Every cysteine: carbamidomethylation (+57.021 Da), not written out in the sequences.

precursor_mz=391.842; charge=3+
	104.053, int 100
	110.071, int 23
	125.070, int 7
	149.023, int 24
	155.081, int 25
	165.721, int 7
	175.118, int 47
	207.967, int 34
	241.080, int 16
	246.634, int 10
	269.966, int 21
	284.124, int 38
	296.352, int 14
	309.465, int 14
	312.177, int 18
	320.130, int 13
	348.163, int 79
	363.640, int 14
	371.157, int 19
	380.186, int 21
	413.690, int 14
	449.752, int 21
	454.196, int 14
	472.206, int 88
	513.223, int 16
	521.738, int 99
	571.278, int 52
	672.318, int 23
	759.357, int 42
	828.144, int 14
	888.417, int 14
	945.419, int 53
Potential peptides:
* MPGESTVCHR (99%)
Monoisotopic mass: 1172.5067 Da
Backbone bonds with an ion: 8 of 9
Annotated peaks: 104.05 [imm M], 110.07 [imm H], 155.08 [internal PG], 175.12 [y1], 284.12 [internal PGE], 312.18 [y2], 348.16 [y9(3+)], 371.16 [internal PGES], 380.19 [y6(2+)], 454.20 [y3-H2O], 472.21 [y3], 513.22 [y9-NH3(2+)], 521.74 [y9(2+)], 571.28 [y4], 672.32 [y5], 759.36 [y6], 945.42 [y8]

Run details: Precursors were fragmented using HCD. No biological sample was used; the peptides were synthesised.